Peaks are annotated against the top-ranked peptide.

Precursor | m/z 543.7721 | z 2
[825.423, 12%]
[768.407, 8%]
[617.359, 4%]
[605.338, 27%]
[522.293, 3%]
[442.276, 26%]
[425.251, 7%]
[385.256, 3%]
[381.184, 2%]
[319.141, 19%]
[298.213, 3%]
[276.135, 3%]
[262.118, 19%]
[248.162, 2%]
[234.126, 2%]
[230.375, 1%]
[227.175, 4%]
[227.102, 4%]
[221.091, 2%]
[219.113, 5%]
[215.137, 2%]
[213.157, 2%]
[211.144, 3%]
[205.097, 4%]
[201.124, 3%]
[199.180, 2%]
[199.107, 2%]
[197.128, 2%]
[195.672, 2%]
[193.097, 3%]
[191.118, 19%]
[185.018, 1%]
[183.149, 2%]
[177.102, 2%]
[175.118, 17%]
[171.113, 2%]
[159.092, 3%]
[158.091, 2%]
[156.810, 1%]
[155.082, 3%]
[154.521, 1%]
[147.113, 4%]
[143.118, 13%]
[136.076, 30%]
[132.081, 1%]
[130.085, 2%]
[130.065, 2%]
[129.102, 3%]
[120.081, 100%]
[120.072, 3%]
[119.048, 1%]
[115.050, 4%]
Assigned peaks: b1 (115.050); immonium F (120.081); immonium Y (136.076); int(GP) (155.082); y1-NH3 (158.091); y1 (175.118); int(FG-CO) (177.102); int(PL-CO) (183.149); int(GY-CO) (193.097); int(FG) (205.097); int(PL) (211.144); int(GY) (221.091); a2 (234.126); b2 (262.118); b3 (319.141); y3 (385.256); y4-NH3 (425.251); y4 (442.276); y5 (605.338); y6 (768.407); y7 (825.423)
What it could be:
#1 [Carbamyl]-AFGYYGPLR (0.85)
Chemical formula: C52H71N13O13
Mass error: +0.2 ppm
Cleavages seen: 7 of 8
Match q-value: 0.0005
Protein match: Serine/arginine-rich splicing factor 3 (SRSF3, P84103)
Order not shown by the fragments: P7-L8

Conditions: In terms of species, the sample is from Homo sapiens. Recorded for this sample: strain: HEK293T; material: cells; treatment: RAD52-FLAG bait; extract: anti-FLAG immunoprecipitation. Proteins were proteolysed with trypsin. Precursors were fragmented using HCD; instrument: Q Exactive.